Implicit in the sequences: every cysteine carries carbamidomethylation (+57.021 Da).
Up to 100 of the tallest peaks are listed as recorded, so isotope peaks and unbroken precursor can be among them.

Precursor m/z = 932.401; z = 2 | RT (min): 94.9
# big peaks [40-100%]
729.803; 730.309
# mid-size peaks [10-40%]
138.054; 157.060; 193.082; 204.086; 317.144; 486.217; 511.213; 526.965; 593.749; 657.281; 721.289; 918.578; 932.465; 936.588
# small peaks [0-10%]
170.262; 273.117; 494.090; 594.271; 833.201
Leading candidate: TDGPSAGASNDNVSNAAAASS
Probability correct: 60%
Measured neutral mass: 1862.787 Da
Peaks accounted for: 193.08 [y2] | 317.14 [y4-H2O] | 511.21 [b6-H2O] | 657.28 [b8]

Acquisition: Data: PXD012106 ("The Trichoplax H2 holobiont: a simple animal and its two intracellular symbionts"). Taxonomy: Trichoplax sp. H2. Conditions of this sample: material: whole animals. Protease for the digest: trypsin. The mass spectrometer used was Q Exactive, with HCD as the fragmentation method.